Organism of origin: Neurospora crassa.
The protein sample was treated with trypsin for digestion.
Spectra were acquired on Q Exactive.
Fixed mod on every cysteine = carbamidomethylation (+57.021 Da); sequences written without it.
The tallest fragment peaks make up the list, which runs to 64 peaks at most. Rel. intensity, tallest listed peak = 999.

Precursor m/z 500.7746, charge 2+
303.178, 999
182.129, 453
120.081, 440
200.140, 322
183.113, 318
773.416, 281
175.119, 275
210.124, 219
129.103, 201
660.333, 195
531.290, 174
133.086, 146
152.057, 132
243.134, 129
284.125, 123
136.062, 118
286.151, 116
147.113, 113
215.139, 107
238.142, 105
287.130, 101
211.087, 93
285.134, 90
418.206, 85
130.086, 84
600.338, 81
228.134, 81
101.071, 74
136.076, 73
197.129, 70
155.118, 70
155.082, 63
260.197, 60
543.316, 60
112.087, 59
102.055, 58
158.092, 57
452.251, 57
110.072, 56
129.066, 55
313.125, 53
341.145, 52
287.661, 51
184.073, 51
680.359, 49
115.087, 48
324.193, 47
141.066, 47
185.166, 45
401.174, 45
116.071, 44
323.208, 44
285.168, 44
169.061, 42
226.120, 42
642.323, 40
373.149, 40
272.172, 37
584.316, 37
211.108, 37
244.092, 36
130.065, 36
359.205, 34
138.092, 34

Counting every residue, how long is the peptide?
The peptide has 8 residues.

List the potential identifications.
{"QVLEIDQR": 0.99}

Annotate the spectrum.
a1 at 101.071, E immonium at 102.055, R-NH3 immonium at 112.087, y1-NH3 at 158.092, y1 at 175.119, a2 at 200.140, b2-H2O at 210.124, b2-NH3 at 211.108, int LE-CO at 215.139, b2 at 228.134, int LE at 243.134, int DQ at 244.092, y2-H2O at 285.168, y2-NH3 at 286.151, y2 at 303.178, b3-H2O at 323.208, b3-NH3 at 324.193, y3-NH3 at 401.174, y3 at 418.206, b4-H2O at 452.251, y4 at 531.290, y5-H2O at 642.323, y5 at 660.333, b6-H2O at 680.359, y6 at 773.416

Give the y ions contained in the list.
y1, y2, y3, y4, y5 and y6.

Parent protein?
Hyaluronan/mRNA-binding protein domain-containing protein (NCU00225, Q7RZY6), residues 246 to 253.